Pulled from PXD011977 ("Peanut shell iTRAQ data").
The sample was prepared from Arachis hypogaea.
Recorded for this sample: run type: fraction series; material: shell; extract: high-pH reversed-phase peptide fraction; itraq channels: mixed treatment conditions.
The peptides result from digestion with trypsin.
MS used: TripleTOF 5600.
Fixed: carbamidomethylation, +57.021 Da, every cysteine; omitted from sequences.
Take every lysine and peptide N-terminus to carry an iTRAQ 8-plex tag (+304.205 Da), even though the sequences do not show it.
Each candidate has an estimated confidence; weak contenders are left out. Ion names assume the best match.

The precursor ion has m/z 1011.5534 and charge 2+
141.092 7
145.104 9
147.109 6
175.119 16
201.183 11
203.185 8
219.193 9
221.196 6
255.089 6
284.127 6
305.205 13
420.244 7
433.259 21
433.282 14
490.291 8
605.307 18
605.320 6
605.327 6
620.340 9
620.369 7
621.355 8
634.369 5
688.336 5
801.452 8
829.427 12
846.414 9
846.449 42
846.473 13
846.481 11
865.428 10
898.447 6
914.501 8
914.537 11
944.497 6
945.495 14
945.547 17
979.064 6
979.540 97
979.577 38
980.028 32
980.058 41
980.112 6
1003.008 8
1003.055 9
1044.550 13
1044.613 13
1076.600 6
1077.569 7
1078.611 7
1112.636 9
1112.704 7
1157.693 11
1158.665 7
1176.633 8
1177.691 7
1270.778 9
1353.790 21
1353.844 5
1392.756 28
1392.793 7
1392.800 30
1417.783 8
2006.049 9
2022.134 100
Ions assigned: y1 = 175.119, y6 = 620.340, y8 = 846.449, y13 = 1417.783, b2 = 490.291, b3 = 605.320, b5 = 865.428, y8-NH3 = 829.427, y13-CH4SO = 1353.790, b8-H2O = 1158.665, prec-NH3^2+ = 1003.055
Candidate sequences:
1. QGDM[Oxidation]LLVVPEGAFAVR - probable, 90%
Mods: oxidation on M4
Chemical formula: C83[13C]7H148N23[15N]O26S
Mass error: -0.0 ppm
Share of listed intensity explained: 16%
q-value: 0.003
Precursor neutral mass: 2021.092 Da
Order taken from the database: Q1-G2, M4-L5, L6-V8, P9-E10, G11-V15